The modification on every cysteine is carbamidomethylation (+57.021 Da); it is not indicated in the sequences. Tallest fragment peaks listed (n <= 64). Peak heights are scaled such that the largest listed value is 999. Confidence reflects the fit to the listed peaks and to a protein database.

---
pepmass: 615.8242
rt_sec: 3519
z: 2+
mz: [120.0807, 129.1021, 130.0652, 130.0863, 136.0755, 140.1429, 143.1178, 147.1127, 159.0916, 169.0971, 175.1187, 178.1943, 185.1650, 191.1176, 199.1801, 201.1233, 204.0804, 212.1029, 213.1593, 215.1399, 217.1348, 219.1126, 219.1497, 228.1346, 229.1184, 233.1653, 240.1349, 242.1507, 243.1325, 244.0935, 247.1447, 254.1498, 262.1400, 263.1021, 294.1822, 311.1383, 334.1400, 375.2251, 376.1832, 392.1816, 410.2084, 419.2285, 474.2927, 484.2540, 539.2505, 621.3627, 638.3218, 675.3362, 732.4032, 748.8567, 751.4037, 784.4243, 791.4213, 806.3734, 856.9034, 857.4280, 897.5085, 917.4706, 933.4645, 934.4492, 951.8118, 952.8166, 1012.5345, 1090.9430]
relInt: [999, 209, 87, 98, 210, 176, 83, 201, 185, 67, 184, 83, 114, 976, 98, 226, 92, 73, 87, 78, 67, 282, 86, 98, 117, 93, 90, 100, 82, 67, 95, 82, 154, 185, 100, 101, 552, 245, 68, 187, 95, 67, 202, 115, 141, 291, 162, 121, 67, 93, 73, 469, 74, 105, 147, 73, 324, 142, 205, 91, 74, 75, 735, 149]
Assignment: AFDLYFVLDK
Confidence in the match: very high
Modified residues: none
Chemical formula: C61H87N11O16
Precursor error: +0.5 ppm
Matched intensity: 66%
From protein: Anthrax toxin receptor 2 (ANTXR2, P58335)
Location: 42-51
Neutral mass: 1229.634 Da
Residues whose order the peaks leave open: A1-F2
Fragment assignments:
mz,ion
120.08,immonium F
129.10,y1-H2O+
130.09,y1-NH3+
136.08,immonium Y
147.11,y1+
185.17,int(VL-CO)
191.12,a2+
201.12,int(DL-CO)
213.16,int(VL)
219.11,b2+
219.15,int(FV-CO)
229.12,int(DL)
247.14,int(FV)
262.14,y2+
263.10,int(FD)
311.14,int(YF)
334.14,b3+
375.23,y3+
392.18,int(DLY)
410.21,int(YFV)
474.29,y4+
539.25,int(FDLY)
621.36,y5+
784.42,y6+
897.51,y7+
1012.53,y8+

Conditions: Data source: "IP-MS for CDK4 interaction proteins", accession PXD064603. The sample is from Homo sapiens. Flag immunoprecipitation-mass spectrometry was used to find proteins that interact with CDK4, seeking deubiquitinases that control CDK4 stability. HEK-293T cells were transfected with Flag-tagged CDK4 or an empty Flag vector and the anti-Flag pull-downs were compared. Experimental condition: strain: HEK-293T; material: cells; genotype: Flag empty vector; treatment: anti-Flag immunoprecipitation; time: 48 h after transfection; extract: Flag M2-agarose pull-down, SDS-PAGE. Digestion enzyme: trypsin. Setup: Orbitrap Fusion Lumos, HCD.